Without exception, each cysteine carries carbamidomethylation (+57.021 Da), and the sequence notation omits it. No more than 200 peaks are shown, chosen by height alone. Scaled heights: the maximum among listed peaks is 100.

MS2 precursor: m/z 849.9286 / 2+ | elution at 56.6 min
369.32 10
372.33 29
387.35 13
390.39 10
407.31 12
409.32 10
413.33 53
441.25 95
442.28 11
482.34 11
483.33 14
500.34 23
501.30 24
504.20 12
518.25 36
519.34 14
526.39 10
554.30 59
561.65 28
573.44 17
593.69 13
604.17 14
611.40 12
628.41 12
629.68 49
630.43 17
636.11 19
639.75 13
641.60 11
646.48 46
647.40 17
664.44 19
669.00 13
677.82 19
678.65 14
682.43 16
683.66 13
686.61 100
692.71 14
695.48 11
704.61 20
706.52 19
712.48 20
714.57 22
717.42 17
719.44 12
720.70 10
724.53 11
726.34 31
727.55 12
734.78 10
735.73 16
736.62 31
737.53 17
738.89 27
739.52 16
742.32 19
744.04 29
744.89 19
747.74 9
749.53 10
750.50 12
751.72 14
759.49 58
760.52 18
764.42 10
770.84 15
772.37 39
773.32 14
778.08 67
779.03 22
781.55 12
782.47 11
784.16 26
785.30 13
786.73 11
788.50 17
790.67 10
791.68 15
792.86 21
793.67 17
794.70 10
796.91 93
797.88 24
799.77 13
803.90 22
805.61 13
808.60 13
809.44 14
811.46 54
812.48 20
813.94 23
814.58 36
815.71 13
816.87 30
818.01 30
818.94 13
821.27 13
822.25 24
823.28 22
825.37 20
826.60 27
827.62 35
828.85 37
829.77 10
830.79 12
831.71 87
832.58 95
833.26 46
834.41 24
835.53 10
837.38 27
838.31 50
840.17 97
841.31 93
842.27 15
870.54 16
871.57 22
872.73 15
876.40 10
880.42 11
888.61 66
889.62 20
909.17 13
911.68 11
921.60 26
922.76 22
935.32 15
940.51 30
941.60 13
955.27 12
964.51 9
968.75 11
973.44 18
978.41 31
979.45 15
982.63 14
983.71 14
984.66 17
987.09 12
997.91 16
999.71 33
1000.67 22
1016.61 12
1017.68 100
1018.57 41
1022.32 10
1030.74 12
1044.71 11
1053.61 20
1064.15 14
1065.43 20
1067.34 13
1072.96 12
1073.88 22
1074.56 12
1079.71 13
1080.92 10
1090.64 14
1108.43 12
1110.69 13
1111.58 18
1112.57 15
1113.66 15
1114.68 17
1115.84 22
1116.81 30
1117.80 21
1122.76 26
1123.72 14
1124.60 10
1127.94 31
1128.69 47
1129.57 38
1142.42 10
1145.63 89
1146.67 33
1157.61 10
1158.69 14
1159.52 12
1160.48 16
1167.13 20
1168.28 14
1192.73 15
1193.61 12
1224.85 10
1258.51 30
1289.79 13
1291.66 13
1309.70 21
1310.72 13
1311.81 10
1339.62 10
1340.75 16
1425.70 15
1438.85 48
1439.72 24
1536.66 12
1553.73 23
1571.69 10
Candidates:
  (-17.03)-QTDLLQEELKQENK: very strong, 99%
Molecular formula: C72H119N19O28; Calculated mass: 1697.8472 Da; Matched intensity: 25%; Cleavages seen: 10 of 13; Protein: LHFPL tetraspan subfamily member 4 protein (Lhfpl4, Q5U4E0); Residues the ladder does not order: Q1-D3, N13-K14
Interpreted peaks:
441.25	b4
442.28	b4 iso1
501.30	y4-NH3
518.25	y4
519.34	y4 iso1
526.39	a5
554.30	b5
628.41	y5-H2O
646.48	y5
647.40	y5 iso1
664.44	b6-H2O
682.43	b6
686.61	y11++
759.49	y6
760.52	y6 iso1
811.46	b7
812.48	b7 iso1
888.61	y7
889.62	y7 iso1
940.51	b8
941.60	b8 iso1
1017.68	y8
1018.57	y8 iso1
1053.61	b9
1145.63	y9
1146.67	y9 iso1
1309.70	b11
1310.72	b11 iso1
1438.85	b12
1439.72	b12 iso1

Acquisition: Organism of origin: Mus musculus. Experimental condition: run type: fraction series; material: brain; extract: whole proteome, in-gel tryptic digest; fraction: 11. The peptides result from digestion with trypsin. For these measurements the instrument was LTQ Orbitrap and fragmentation was done by CID. Fragment m/z values are accurate only to about 0.5.